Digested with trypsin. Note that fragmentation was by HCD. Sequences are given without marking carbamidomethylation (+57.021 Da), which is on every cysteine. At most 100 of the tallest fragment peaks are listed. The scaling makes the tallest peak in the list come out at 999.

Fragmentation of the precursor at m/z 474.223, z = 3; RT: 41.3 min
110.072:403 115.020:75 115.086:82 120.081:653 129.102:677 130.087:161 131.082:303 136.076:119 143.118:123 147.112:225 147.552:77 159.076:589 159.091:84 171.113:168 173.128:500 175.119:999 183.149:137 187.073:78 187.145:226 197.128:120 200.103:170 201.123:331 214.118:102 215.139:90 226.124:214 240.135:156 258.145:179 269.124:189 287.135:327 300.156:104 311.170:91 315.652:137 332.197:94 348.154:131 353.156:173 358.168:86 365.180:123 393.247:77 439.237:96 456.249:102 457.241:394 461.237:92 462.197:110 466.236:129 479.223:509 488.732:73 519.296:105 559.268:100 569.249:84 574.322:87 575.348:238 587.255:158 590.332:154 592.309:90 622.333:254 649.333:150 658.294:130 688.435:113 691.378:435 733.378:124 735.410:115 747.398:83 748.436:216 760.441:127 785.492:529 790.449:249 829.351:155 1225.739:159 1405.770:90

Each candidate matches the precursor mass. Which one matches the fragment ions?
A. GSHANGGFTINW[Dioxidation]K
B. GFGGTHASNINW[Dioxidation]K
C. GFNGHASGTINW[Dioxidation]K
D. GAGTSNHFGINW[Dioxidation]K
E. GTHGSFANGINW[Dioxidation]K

Answer: E, GTHGSFANGINW[Dioxidation]K. b and y ions matched in the spectrum: 6 for A, 6 for B, 5 for C, 7 for D and 10 for E.

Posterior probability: 0.90
Fragment assignments: y1 147.112, y2 365.180, y3 479.223, y4 592.309, y5 649.333, b2 159.076, b4 353.156, b6 587.255, b7 658.294, b9 829.351, y1-18 129.102, y1-17 130.087, y2-17 348.154, y3-17 462.197, b6-18 569.249, a2 131.082, H immonium 110.072, F immonium 120.081, W immonium 159.091